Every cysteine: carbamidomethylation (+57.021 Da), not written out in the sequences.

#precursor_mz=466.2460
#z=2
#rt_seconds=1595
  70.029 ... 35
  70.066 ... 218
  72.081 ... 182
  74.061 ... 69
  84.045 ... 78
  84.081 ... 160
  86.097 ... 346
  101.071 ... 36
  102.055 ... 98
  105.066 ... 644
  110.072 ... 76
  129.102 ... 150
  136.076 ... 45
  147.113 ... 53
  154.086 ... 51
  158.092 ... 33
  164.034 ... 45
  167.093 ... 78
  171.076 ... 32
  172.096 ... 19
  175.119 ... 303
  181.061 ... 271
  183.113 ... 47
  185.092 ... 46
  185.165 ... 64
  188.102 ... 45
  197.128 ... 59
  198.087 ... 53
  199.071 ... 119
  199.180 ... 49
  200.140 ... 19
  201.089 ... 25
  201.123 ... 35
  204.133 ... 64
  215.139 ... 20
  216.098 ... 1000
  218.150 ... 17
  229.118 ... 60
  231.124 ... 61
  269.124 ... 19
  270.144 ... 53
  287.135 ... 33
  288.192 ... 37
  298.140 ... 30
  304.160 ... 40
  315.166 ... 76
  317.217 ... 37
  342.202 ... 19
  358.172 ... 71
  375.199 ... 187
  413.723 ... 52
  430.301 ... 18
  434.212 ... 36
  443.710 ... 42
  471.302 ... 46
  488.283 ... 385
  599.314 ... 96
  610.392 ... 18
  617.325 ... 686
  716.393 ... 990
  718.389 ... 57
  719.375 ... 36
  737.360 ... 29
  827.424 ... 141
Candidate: SQVELAER - 99%
Elemental formula: C38H66N12O15
Theoretical neutral mass: 930.4771 Da
Precursor error: +0.4 ppm
Share of listed intensity explained: 65%
Protein match: alanine--glyoxylate transaminase (RAM_00975, A0A9R0NQC7)
Location: 85-92
Taxon: Amycolatopsis mediterranei
Stretches of unproven order: S1-Q2
Peak identities: 175.119 y1 | 304.160 y2 | 375.199 y3 | 488.283 y4 | 617.325 y5 | 716.393 y6 | 216.098 b2 | 315.166 b3 | 158.092 y1-NH3 | 287.135 y2-NH3 | 358.172 y3-NH3 | 599.314 y5-H2O | 827.424 y7-NH3 | 413.723 y7-H2O^2 | 198.087 b2-H2O | 199.071 b2-NH3 | 298.140 b3-NH3 | 188.102 a2 | 201.089 internal AE | 201.123 internal VE-CO | 229.118 internal VE | 342.202 internal VEL | 72.081 imm V | 84.045 imm E-H2O | 86.097 imm L/I | 101.071 imm Q | 102.055 imm E

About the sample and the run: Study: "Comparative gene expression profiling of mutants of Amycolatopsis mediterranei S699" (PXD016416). Taxon: Amycolatopsis mediterranei S699. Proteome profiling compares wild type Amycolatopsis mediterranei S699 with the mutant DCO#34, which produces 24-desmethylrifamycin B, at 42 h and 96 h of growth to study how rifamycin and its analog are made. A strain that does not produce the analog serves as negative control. Conditions of this sample: material: cells. The digesting enzyme was trypsin. Measured on Q Exactive.